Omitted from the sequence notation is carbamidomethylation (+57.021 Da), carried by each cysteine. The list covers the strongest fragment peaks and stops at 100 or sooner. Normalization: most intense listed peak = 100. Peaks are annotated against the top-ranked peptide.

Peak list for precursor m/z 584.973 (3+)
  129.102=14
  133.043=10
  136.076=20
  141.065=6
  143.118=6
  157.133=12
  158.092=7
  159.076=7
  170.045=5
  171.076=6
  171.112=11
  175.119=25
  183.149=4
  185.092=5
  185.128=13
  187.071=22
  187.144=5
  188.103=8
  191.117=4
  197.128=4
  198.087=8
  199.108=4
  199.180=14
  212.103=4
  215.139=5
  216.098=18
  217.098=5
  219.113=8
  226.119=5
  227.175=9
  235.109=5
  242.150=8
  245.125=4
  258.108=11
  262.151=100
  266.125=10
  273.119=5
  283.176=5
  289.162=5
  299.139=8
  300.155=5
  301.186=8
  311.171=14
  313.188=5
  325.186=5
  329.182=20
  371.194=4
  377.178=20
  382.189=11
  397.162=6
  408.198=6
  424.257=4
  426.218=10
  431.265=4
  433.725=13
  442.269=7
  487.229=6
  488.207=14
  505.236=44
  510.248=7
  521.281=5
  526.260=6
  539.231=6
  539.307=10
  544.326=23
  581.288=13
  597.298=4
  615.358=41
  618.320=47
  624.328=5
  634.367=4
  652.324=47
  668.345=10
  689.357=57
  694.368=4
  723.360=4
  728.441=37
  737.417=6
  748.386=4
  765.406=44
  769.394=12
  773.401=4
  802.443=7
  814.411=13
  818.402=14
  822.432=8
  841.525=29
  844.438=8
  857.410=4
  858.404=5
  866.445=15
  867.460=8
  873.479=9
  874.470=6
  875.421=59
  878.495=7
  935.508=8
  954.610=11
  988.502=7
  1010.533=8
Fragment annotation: {"internal LG-CO": 143.118, "internal AL-CO": 157.133, "y1-NH3": 158.092, "internal GQ[+0.9840]-CO": 159.076, "internal LG": 171.112, "y1": 175.119, "internal AL": 185.128, "internal GQ[+0.9840]": 187.071, "internal LL-CO": 199.180, "internal LL": 227.175, "internal LQ": 242.150, "y2-NH3": 245.125, "internal GQ[+0.9840]A": 258.108, "y2": 262.151, "internal HQ": 266.125, "internal LGQ[+0.9840]": 300.155, "internal ALQ": 313.188, "internal LGQ[+0.9840]A": 371.194, "y3": 377.178, "b3": 382.189, "internal MHQ": 397.162, "internal HQAA": 408.198, "y4-H2O": 487.229, "y4-NH3": 488.207, "y4": 505.236, "b4": 510.248, "b5": 581.288, "y5": 618.320, "a6": 624.328, "b6": 652.324, "y6": 689.357, "a7": 737.417, "b7-NH3": 748.386, "b7": 765.406, "y7": 818.402, "y8-H2O": 857.410, "y8": 875.421, "b8": 878.495, "b9": 935.508, "y9": 988.502}
Candidates:
#1 LMHQAALLGQ[+0.9840]ALQDSR [99%]
Monoisotopic mass: 1751.8989 Da; Explained intensity: 56%; Source protein: Thioredoxin reductase 1, cytoplasmic (TXNRD1, Q16881); Organism: Homo sapiens; Observed mass: 1751.897 Da; Residues whose order the peaks leave open: L1-H3

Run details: Source organism: Homo sapiens. Experimental condition: material: eutopic endometrial stromal cells; method: SILAC spike-in standard, Q Exactive LC-MS/MS. The sample was digested using trypsin. MS/MS fragmentation: HCD.